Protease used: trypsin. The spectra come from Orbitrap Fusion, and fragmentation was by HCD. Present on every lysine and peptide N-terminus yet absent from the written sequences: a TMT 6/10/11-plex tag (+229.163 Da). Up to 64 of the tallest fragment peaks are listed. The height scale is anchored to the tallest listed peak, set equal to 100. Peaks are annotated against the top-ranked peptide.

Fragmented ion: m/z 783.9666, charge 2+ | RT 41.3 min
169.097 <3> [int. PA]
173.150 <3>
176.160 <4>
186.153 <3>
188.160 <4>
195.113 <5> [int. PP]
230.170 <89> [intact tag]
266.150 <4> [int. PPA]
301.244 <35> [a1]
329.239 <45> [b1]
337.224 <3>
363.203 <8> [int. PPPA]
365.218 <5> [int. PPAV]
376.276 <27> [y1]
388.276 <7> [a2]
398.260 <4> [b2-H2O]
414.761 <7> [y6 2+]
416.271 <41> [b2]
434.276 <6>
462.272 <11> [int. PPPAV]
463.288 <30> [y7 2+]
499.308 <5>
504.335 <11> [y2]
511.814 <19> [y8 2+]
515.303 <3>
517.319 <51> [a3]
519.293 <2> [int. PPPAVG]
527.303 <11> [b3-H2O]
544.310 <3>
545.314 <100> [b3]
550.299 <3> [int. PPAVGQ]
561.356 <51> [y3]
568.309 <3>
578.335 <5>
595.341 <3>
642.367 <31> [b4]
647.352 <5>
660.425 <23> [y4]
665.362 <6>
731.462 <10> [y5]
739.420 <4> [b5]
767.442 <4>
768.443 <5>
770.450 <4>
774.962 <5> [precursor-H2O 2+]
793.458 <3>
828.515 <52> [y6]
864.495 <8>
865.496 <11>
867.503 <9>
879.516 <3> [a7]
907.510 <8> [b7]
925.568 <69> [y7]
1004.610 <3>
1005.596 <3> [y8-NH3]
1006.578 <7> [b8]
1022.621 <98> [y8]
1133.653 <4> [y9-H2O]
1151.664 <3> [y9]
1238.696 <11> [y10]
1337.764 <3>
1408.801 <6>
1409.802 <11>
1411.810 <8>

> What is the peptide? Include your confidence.
VSEPPPAVGQK (99%)